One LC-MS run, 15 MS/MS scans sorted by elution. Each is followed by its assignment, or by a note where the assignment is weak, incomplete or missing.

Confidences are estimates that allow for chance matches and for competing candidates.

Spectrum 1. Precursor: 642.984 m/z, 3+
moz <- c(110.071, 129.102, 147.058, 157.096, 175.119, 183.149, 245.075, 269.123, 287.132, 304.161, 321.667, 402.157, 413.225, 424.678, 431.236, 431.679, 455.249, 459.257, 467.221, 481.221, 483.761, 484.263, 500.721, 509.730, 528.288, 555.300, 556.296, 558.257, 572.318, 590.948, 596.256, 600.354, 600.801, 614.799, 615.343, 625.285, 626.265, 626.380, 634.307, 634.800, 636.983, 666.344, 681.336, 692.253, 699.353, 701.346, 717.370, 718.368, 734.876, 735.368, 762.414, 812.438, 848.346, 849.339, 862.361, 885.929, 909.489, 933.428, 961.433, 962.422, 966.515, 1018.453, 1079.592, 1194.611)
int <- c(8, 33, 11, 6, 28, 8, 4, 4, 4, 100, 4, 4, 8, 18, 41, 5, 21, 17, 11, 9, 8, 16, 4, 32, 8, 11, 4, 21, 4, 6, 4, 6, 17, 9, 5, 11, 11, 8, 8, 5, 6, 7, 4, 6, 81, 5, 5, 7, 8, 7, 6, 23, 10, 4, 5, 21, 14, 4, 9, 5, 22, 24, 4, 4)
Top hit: GVC[+71.0371]QHHDLGPLGSAAHTR
Est. probability: 75%
Next best: n/a
Peak identities: 110.071 Imm-H | 129.102 a2 | 157.096 b2 | 175.119 y1 | 321.667 y6 2+ | 413.225 y3 | 424.678 b7 2+ | 455.249 y9 2+ | 481.221 b8 2+ | 483.761 y10 2+ | 484.263 y4 | 500.721 b9-H2O 2+ | 509.730 b9 2+ | 555.300 y5 | 558.257 b10 2+ | 596.256 b5 | 614.799 b11 2+ | 634.307 b12-H2O 2+ | 634.800 b12-NH3 2+ | 636.983 prec-H2O 3+ | 666.344 y13 2+ | 681.336 y7-H2O | 699.353 y7 | 734.876 y14 2+ | 812.438 y8 | 848.346 b7 | 885.929 y16 2+ | 909.489 y9 | 961.433 b8 | 966.515 y10 | 1018.453 b9 | 1079.592 y11

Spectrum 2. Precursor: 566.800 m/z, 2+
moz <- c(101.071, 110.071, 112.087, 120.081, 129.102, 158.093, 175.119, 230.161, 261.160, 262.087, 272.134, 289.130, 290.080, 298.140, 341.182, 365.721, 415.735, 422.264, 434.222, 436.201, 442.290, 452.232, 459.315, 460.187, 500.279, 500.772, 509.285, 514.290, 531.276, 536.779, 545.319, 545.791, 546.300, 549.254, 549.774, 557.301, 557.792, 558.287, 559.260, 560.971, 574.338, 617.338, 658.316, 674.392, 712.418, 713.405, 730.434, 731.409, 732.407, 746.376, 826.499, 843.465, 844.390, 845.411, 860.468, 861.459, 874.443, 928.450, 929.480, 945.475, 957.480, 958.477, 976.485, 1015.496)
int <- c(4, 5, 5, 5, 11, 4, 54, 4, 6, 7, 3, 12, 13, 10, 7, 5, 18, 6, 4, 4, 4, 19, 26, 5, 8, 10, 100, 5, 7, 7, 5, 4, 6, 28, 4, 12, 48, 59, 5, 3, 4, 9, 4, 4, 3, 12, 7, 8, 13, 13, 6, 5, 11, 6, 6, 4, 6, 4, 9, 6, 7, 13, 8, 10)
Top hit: VSDREAWIR picked at isotope +1
Est. probability: 99%
Next best: n/a
Chemical formula: C49H78N16O15; From protein: Histidine--tRNA ligase (Amuc_1397, B2UKU8); Protein's organism: Akkermansia muciniphila
Peak identities: 112.087 Imm-R-NH3 | 158.093 y1-NH3 | 175.119 y1 | 415.735 y6 2+ | 545.319 y4 | 658.316 b6 | 844.390 b7 | 929.480 a8 | 957.480 b8 | 958.477 b8 isotope | 1015.496 y8-NH3

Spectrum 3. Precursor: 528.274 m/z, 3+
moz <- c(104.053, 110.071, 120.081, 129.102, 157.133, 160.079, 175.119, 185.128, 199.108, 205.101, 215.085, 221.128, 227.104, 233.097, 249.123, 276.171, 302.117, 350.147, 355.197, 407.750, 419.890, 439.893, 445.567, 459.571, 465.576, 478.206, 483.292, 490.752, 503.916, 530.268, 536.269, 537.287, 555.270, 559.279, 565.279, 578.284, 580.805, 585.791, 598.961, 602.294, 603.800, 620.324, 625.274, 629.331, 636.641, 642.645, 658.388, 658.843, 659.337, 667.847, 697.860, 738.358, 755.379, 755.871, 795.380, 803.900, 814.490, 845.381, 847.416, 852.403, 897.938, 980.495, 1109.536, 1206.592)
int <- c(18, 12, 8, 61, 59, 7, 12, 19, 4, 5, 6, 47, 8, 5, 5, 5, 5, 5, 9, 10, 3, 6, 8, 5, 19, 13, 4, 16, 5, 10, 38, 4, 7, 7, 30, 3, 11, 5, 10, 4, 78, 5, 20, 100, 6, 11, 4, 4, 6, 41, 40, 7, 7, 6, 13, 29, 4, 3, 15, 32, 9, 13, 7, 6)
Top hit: TFKPEKGGLFC[+71.0371]ER
Est. probability: 75%
Next best: n/a
Peak identities: 120.081 Imm-F | 175.119 y1 | 221.128 a2 | 249.123 b2 | 355.197 KPE internal | 445.567 y11 3+ | 478.206 y3 | 483.292 KPEK internal | 490.752 y8 2+ | 555.270 y9 2+ | 603.800 y10 2+ | 625.274 y4 | 658.843 y11-H2O 2+ | 659.337 y11-NH3 2+ | 667.847 y11 2+ | 738.358 y5 | 795.380 y6 | 852.403 y7 | 980.495 y8 | 1109.536 y9 | 1206.592 y10

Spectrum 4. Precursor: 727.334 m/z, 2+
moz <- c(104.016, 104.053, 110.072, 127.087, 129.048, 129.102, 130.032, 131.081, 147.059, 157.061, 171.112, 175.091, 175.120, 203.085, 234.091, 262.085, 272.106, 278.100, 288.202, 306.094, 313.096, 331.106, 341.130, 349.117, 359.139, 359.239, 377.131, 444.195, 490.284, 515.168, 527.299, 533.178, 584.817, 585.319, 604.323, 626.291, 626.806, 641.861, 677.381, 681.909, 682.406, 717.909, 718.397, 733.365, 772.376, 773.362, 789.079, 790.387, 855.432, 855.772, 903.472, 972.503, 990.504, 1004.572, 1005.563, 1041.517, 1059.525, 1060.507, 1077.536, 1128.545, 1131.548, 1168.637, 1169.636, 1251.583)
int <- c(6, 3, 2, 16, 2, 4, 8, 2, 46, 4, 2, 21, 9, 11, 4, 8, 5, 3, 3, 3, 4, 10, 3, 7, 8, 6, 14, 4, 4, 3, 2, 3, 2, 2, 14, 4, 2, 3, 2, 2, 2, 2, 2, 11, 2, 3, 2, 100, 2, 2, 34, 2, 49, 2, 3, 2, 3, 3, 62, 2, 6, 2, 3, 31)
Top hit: AMC[+71.0371]SSIGENMALR
Est. probability: 90%
Next best: n/a
Chemical formula: C57H100N18O20S3; From protein: Elongation factor Ts (tsf, B2UPX5); Protein's organism: Akkermansia muciniphila
Peak identities: 104.053 Imm-M | 171.112 IG internal | 175.091 a2 | 175.120 y1 | 203.085 b2 | 234.091 C[+71.0371]S-CO internal | 262.085 C[+71.0371]S internal | 278.100 MC[+71.0371]-CO internal | 288.202 y2 | 306.094 MC[+71.0371] internal | 331.106 C[+71.0371]SS-H2O internal | 349.117 C[+71.0371]SS internal | 359.239 y3 | 377.131 b3 | 490.284 y4 | 604.323 y5 | 626.291 y11 2+ | 733.365 y6 | 772.376 y7-H2O | 773.362 y7-NH3 | 790.387 y7 | 903.472 y8 | 990.504 y9 | 1059.525 y10-H2O | 1060.507 y10-NH3 | 1077.536 y10 | 1251.583 y11

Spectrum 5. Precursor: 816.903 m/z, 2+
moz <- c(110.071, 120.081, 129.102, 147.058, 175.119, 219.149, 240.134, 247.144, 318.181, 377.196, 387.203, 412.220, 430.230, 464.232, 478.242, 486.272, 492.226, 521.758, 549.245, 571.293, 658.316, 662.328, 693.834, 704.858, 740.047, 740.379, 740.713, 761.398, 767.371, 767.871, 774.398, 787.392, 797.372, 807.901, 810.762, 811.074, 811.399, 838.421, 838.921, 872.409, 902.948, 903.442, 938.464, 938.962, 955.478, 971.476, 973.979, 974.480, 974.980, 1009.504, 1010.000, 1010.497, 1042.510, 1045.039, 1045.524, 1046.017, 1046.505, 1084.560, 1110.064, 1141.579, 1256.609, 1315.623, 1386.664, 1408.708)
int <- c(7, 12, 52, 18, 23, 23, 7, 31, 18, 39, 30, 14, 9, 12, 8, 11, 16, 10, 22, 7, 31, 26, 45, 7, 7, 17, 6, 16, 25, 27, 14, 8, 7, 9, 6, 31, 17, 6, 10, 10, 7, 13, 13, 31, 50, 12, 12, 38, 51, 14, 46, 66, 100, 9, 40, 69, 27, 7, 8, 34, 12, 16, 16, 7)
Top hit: VFAC[+71.0371]VSHGVLGDMAR
Est. probability: 75%
Next best: n/a
Peak identities: 110.071 Imm-H | 120.081 Imm-F | 175.119 y1 | 219.149 a2 | 247.144 b2 | 318.181 b3 | 377.196 y3 | 464.232 a4 | 478.242 y9 2+ | 492.226 b4 | 521.758 y10 2+ | 549.245 y5 | 571.293 b11 2+ | 658.316 y12 2+ | 662.328 y6 | 693.834 y13 2+ | 761.398 y7 | 767.371 y14 2+ | 767.871 y14 2+ isotope | 797.372 b7-H2O | 807.901 prec-H2O 2+ | 872.409 b8 | 955.478 y9 | 971.476 b9 | 1042.510 y10 | 1084.560 b10 | 1141.579 b11 | 1256.609 b12 | 1315.623 y12 | 1386.664 y13

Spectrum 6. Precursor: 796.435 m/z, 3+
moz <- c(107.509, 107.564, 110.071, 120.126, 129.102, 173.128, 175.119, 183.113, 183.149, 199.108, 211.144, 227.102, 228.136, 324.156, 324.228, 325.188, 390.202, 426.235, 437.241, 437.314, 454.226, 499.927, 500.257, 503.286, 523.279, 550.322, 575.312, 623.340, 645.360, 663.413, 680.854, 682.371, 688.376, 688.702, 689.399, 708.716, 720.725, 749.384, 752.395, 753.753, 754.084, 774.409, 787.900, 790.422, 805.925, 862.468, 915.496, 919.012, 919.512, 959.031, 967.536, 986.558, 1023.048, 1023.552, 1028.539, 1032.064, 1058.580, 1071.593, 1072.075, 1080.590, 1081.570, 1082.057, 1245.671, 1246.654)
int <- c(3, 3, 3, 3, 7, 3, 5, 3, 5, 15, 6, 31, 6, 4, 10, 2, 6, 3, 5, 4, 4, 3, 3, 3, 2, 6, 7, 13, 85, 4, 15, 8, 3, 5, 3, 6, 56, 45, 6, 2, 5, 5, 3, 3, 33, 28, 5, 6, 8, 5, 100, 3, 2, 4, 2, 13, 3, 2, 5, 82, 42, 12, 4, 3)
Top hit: AGVPEPILIHDVTPTAGTIC[+71.0371]RR
Est. probability: 65%
Next best: n/a
Peak identities: 110.071 Imm-H | 175.119 y1 | 183.149 PI-CO internal | 199.108 TP internal | 211.144 PI internal | 227.102 PE internal | 228.136 b3 | 324.156 PEP internal | 324.228 PIL internal | 325.188 b4 | 426.235 a5 | 437.241 PEPI internal | 437.314 PILI internal | 454.226 b5 | 523.279 y9 2+ | 550.322 PEPIL internal | 623.340 y11 2+ | 680.854 y12 2+ | 689.399 PILIHD internal | 720.725 y19 3+ | 749.384 y13 2+ | 753.753 y20 3+ | 754.084 y20 3+ isotope | 790.422 prec-H2O 3+ | 805.925 y14 2+ | 862.468 y15 2+ | 919.012 y16 2+ | 919.512 y16 2+ isotope | 959.031 y17-NH3 2+ | 967.536 y17 2+ | 1023.048 y18-H2O 2+ | 1023.552 y18-NH3 2+ | 1028.539 y9-NH3 | 1032.064 y18 2+ | 1072.075 y19-NH3 2+ | 1080.590 y19 2+ | 1245.671 y11

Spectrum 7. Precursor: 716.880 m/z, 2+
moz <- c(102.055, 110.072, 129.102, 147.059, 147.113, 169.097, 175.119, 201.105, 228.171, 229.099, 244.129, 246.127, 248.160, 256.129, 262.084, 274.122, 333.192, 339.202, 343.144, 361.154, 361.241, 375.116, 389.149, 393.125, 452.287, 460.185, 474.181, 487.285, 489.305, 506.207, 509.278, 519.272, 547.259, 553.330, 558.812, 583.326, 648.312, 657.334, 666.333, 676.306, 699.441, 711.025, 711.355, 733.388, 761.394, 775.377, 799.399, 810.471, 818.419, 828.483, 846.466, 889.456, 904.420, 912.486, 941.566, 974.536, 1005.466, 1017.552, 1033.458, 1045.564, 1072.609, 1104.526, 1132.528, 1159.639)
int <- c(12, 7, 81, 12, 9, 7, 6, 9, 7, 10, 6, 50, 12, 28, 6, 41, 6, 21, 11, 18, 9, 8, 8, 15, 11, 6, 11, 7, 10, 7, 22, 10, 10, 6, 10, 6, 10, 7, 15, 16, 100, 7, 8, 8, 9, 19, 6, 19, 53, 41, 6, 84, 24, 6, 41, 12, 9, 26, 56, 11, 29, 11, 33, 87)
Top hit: VC[+71.0371]SMLEPLQITK
Est. probability: 75%
Next best: n/a
Peak identities: 102.055 Imm-E | 129.102 y1-H2O | 147.113 y1 | 246.127 a2 | 248.160 y2 | 274.122 b2 | 339.202 PLQ internal | 343.144 b3-H2O | 361.154 b3 | 361.241 y3 | 375.116 C[+71.0371]SM-H2O internal | 393.125 C[+71.0371]SM internal | 452.287 PLQI internal | 474.181 b4-H2O | 489.305 y4 | 506.207 C[+71.0371]SML internal | 699.441 y6 | 810.471 y7-H2O | 828.483 y7 | 941.566 y8 | 1072.609 y9 | 1159.639 y10

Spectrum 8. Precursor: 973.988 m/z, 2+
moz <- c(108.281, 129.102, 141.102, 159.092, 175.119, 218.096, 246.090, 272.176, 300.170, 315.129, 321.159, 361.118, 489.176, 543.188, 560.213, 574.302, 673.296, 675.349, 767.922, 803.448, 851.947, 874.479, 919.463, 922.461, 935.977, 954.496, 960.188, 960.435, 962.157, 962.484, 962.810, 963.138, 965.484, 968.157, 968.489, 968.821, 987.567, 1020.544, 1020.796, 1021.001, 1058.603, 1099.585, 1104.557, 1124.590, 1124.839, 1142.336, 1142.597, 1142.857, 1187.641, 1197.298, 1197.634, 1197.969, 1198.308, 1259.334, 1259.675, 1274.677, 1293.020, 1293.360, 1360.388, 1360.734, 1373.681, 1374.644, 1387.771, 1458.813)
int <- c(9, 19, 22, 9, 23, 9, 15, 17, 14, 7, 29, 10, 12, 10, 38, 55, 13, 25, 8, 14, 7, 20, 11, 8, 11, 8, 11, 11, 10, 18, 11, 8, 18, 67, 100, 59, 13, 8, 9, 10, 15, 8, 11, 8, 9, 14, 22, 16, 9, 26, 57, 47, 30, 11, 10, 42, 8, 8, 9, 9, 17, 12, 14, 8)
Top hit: NMDQAISEALAKTPGVC[+71.0371]K
Est. probability: 75%
Next best: n/a
Peak identities: 129.102 y1-H2O | 218.096 a2 | 246.090 b2 | 315.129 DQA internal | 321.159 y2 | 361.118 b3 | 489.176 b4 | 543.188 b5-NH3 | 560.213 b5 | 574.302 y5 | 673.296 b6 | 675.349 y6 | 803.448 y7 | 874.479 y8 | 987.567 y9 | 1058.603 y10 | 1187.641 y11 | 1274.677 y12 | 1373.681 b13 | 1387.771 y13

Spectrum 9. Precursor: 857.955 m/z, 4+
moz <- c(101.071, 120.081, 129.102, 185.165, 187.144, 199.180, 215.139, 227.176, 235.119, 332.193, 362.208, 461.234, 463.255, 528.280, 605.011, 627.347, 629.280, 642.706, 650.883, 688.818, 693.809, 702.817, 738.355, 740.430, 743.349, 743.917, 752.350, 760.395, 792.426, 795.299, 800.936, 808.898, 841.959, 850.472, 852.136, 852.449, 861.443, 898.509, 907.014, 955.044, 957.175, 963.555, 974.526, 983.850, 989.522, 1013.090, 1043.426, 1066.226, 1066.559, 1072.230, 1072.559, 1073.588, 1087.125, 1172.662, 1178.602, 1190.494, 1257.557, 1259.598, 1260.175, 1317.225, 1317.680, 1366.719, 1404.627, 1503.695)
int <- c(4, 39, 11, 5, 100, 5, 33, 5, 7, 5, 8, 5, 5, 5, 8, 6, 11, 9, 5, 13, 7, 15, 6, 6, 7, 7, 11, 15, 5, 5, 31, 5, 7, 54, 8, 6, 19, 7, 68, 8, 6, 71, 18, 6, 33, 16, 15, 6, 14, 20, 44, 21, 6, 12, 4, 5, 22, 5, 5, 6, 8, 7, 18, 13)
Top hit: TIFTPHVDC[+71.0371]GDFVIIVNADKVVLTGNKENAK
Est. probability: 70%
Next best: n/a
Peak identities: 120.081 Imm-F | 129.102 y1-H2O | 187.144 a2 | 199.180 II-CO internal | 215.139 b2 | 227.176 II internal | 235.119 PH internal | 332.193 y3 | 362.208 b3 | 461.234 y4 | 463.255 b4 | 605.011 y17 3+ | 629.280 b11 2+ | 642.706 y18 3+ | 650.883 y12 2+ | 693.809 b12-H2O 2+ | 702.817 b12 2+ | 743.349 b13-H2O 2+ | 743.917 y14 2+ | 752.350 b13 2+ | 760.395 y7 | 792.426 y15-NH3 2+ | 800.936 y15 2+ | 808.898 b14 2+ | 841.959 y16-NH3 2+ | 850.472 y16 2+ | 861.443 y8 | 907.014 y17 2+ | 955.044 y18-NH3 2+ | 957.175 y26 3+ | 963.555 y18 2+ | 974.526 y9 | 989.522 y27 3+ | 1013.090 y19 2+ | 1072.230 y29 3+ | 1072.559 y29 3+ isotope | 1073.588 y10 | 1172.662 y11 | 1178.602 b21 2+ | 1257.557 b11 | 1366.719 y25 2+ | 1404.627 b12 | 1503.695 b13

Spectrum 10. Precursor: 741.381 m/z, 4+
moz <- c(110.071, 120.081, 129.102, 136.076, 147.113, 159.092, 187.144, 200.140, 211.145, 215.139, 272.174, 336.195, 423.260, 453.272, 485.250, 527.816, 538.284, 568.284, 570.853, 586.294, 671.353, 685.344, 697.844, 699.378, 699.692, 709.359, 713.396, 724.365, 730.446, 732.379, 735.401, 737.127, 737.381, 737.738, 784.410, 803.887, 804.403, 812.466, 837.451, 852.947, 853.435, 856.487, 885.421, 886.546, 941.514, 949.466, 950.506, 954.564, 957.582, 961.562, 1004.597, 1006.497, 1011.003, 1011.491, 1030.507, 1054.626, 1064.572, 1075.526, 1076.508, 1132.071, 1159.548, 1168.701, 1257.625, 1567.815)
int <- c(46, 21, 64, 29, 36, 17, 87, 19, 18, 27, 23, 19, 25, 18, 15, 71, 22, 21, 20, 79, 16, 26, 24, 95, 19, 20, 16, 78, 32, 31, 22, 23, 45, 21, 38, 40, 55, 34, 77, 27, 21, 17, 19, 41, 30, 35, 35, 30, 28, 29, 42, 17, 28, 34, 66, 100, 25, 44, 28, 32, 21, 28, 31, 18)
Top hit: ERAQTIIENCVHPDYKNILWDYLK picked at isotope +1
Est. probability: 99%
Next best: n/a
Chemical formula: C134H205N35O39S; From protein: Succinate CoA transferase (Amuc_0206, B2UMA1); Protein's organism: Akkermansia muciniphila
Peak identities: 110.071 Imm-H | 129.102 y1-H2O | 136.076 Imm-Y | 147.113 y1 | 159.092 Imm-W | 187.144 TI-CO internal | 215.139 TI internal | 423.260 y3 | 485.250 b4 | 538.284 y4 | 568.284 b5-H2O | 586.294 b5 | 697.844 b12 2+ | 699.378 b6 | 724.365 y5 | 784.410 y12 2+ | 803.887 b14 2+ | 812.466 b7 | 837.451 y6 | 852.947 y13 2+ | 885.421 b15 2+ | 941.514 b8 | 949.466 b16 2+ | 1006.497 b17 2+ | 1011.003 y16 2+ | 1064.572 y8 | 1075.526 y17 2+ | 1132.071 y18 2+ | 1257.625 b11 | 1567.815 y12

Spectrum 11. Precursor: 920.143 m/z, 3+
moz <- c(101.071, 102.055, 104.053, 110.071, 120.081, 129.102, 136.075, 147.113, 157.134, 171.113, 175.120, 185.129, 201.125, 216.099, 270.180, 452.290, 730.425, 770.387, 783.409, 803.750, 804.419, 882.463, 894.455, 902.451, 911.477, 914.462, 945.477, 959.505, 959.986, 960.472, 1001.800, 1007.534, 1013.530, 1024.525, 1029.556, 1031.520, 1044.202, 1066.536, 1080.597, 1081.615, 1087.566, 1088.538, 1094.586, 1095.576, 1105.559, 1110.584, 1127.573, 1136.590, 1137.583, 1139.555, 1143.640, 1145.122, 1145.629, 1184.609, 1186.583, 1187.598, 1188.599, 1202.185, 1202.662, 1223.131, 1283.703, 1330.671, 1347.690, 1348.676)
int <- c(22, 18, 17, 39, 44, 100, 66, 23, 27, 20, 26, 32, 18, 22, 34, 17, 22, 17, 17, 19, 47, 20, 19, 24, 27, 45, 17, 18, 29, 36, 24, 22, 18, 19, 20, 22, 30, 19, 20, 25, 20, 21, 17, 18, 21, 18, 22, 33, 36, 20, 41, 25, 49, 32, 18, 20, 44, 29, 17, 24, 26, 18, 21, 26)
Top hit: LGVISIN[+0.9840]TAIEADIYGNVNSTHIGGTK
Est. probability: 15%
Next best: LGVISINTAIEADIYGN[+0.9840]VNSTHIGGTK (prob. 5%); LGVISINTAIEADLYGN[+0.9840]VNSTHIGGTK (prob. 5%)
Peak identities, assuming the first: 102.055 Imm-E | 110.071 Imm-H | 129.102 y1-H2O | 136.075 Imm-Y | 147.113 y1 | 171.113 b2 | 216.099 GGT internal | 270.180 b3 | 452.290 b5-H2O | 783.409 y8-NH3 | 914.462 y9 | 1013.530 y10 | 1088.538 y21 2+ | 1095.576 b11-NH3 | 1127.573 y11 | 1184.609 y12 | 1188.599 y23 2+ | 1347.690 y13

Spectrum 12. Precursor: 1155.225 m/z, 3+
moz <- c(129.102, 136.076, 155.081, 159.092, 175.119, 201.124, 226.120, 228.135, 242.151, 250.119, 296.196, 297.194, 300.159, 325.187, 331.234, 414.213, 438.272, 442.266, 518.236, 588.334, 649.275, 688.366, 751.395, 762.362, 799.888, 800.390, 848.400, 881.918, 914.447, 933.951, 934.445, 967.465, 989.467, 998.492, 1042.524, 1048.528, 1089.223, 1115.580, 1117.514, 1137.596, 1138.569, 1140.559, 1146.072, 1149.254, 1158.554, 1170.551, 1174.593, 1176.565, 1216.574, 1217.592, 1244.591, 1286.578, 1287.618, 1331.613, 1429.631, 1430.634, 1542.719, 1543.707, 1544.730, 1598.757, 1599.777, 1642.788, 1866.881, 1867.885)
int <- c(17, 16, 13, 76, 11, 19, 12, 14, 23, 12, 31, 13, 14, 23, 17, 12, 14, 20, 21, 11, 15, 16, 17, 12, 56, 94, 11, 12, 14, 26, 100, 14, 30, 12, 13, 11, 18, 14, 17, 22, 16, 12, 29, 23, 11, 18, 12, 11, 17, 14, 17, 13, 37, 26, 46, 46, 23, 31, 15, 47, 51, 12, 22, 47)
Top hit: VAEFLQGQEDVAWINYPGLSSNEYYELAQK picked at isotope +2
Est. probability: 80%
Next best: VAEFLQGQEDVAWIN[+0.9840]YPGLSSNEYYELAQK picked at isotope +1 (prob. 5%)
From protein: O-acetylhomoserine/O-acetylserine sulfhydrylase (Amuc_0790, B2UQ89); Protein's organism: Akkermansia muciniphila
Peak identities, assuming the first: 129.102 y1-H2O | 136.076 Imm-Y | 159.092 Imm-W | 300.159 b3 | 414.213 WIN internal | 442.266 y4-NH3 | 588.334 y5 | 688.366 b6 | 751.395 y6 | 799.888 y14 2+ | 800.390 y14 2+ isotope | 914.447 y7 | 1117.514 b10 | 1216.574 b11 | 1244.591 y10 | 1286.578 y22-NH3 2+ | 1287.618 b12 | 1331.613 y11 | 1598.757 y14

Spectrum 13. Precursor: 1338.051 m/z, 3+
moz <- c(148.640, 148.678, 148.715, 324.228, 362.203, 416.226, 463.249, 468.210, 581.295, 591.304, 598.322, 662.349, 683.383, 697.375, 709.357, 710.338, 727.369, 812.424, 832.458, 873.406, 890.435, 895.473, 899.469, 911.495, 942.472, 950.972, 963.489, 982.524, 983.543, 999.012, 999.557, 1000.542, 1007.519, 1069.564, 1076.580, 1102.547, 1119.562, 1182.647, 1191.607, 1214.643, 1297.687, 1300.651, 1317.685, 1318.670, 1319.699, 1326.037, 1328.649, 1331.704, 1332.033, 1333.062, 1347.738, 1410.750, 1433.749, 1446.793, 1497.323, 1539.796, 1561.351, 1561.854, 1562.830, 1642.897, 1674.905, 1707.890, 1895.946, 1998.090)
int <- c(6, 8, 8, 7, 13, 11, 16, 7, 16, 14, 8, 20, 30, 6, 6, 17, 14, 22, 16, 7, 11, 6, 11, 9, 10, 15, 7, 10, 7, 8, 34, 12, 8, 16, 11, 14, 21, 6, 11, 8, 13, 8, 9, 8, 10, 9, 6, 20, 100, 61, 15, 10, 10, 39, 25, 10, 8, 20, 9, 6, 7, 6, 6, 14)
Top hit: QLENLEYKTPTPIQAACIPLLLQNKDLMGLAQTGTGK picked at isotope +1
Est. probability: 99%
Next best: n/a
Chemical formula: C177H296N46O55S2; From protein: DEAD-box ATP-dependent RNA helicase RhpA (Amuc_0015, B2UL73); Protein's organism: Akkermansia muciniphila
Peak identities: 324.228 IPL internal | 362.203 y4 | 463.249 y5 | 468.210 b4-NH3 | 581.295 b5-NH3 | 591.304 y6 | 598.322 b5 | 662.349 y7 | 709.357 b6-H2O | 710.338 b6-NH3 | 727.369 b6 | 832.458 y9 | 873.406 b7-NH3 | 890.435 b7 | 899.469 b16 2+ | 942.472 b17-NH3 2+ | 950.972 b17 2+ | 963.489 y10 | 999.012 b18-NH3 2+ | 999.557 y19 2+ | 1007.519 b18 2+ | 1076.580 y11 | 1102.547 b9-NH3 | 1119.562 b9 | 1191.607 y12 | 1300.651 b11-NH3 | 1317.685 b11 | 1319.699 y13 | 1331.704 prec-H2O 3+ | 1332.033 prec-NH3 3+ | 1347.738 y26 2+ | 1410.750 b25 2+ | 1433.749 y14 | 1446.793 y28 2+ | 1497.323 y29 2+ | 1561.351 y30 2+ | 1561.854 y30 2+ isotope | 1642.897 y31 2+ | 1674.905 y16 | 1998.090 y19

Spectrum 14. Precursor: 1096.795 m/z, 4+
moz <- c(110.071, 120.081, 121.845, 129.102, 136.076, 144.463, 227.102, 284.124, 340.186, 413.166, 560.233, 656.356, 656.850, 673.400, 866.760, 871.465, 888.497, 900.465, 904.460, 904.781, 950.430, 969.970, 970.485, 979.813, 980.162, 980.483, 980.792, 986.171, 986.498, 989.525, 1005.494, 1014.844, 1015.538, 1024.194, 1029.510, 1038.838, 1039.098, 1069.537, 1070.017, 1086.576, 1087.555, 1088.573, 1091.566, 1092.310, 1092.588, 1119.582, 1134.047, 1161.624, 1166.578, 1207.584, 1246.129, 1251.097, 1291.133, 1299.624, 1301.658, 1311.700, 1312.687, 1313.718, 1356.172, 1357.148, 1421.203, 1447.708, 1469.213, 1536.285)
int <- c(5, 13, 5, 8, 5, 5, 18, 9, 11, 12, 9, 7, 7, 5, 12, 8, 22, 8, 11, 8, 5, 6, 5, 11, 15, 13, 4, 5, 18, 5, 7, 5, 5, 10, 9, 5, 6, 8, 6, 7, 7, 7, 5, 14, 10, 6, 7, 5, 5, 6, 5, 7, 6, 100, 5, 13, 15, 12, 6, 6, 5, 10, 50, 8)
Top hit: SQFKLNGLPADEFPELPSFEQATVYQVEQNMLRDC[+71.0371]IR
Est. probability: 30%
Next best: n/a
Peak identities: 120.081 Imm-F | 136.076 Imm-Y | 227.102 PE internal | 284.124 PAD internal | 340.186 PEL internal | 413.166 PADE internal | 560.233 PADEF internal | 866.760 y21 3+ | 871.465 b8-NH3 | 888.497 b8 | 904.460 y22 3+ | 969.970 y15 2+ | 979.813 y24 3+ | 1005.494 y16 2+ | 1069.537 y17 2+ | 1091.566 y8 | 1134.047 y18 2+ | 1207.584 y19 2+ | 1251.097 y20 2+ | 1291.133 y21-NH3 2+ | 1299.624 y21 2+ | 1356.172 y22 2+ | 1447.708 b13 | 1469.213 b26 2+

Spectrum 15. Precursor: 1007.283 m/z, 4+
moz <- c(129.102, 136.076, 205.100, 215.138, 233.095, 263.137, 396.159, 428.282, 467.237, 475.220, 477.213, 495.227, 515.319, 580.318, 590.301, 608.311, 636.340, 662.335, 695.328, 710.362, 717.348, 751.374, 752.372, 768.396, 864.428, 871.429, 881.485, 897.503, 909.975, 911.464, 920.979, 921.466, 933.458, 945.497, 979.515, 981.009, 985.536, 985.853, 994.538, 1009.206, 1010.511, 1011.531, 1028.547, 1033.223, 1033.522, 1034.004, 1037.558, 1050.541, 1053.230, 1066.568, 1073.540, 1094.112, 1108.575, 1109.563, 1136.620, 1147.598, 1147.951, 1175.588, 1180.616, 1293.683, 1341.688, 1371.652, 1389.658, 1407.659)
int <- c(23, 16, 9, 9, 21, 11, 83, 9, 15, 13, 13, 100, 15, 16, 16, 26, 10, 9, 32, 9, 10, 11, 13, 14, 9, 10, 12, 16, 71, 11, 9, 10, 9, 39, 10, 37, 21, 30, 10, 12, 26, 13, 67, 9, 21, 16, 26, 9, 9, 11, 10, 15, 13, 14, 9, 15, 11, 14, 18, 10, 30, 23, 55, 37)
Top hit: no confident match

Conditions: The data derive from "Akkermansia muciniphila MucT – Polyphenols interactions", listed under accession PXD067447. Origin (species): Akkermansia muciniphila ATCC BAA-835. The sample: strain: MucT (ATCC BAA-835); material: cells; medium: basal medium; treatment: vehicle control; time: 12 h. The sample was digested using trypsin. For these measurements the instrument was Orbitrap Exploris 480 and fragmentation was done by HCD.